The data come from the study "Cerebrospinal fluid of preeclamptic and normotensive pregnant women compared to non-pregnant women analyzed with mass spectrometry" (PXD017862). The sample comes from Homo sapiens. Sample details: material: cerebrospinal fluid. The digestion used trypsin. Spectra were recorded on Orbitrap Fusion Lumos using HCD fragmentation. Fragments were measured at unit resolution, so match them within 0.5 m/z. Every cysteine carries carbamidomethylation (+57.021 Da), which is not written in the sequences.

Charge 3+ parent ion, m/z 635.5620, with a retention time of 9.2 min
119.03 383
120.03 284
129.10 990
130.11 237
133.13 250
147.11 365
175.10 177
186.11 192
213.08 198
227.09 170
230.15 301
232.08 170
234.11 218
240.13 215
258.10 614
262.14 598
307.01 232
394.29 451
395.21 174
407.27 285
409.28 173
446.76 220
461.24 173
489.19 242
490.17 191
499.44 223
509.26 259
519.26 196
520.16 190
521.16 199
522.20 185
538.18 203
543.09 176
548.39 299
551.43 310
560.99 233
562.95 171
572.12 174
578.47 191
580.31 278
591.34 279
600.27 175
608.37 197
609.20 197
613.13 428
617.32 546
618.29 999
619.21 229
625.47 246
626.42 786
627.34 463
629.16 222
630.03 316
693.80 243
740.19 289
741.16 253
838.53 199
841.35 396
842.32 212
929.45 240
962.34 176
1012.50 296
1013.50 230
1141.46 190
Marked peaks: y1 +K 147.11, y3 +SC 394.29, y4 +D 509.26, y5 +A 580.31, y6 +C 740.19, y7 +T 841.35, y13^2 693.80, b2 +TC 262.14, b4 +PC 519.26, b8^2 409.28, y1-H2O 129.10, a2 234.11, y7+i 842.32
Interpretation: TCPCPSGGSCTCADSCK
Conf.: 99%
Modifications: only the fixed ones
Calculated monoisotopic mass: 1903.6627 Da
Explained intensity: 25%
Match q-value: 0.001
Protein match: Metallothionein-3 (MT3, P25713)
Protein positions: 5-21
Taxon: Homo sapiens
Observed mass: 1903.664 Da
Termini: one end was not made by the enzyme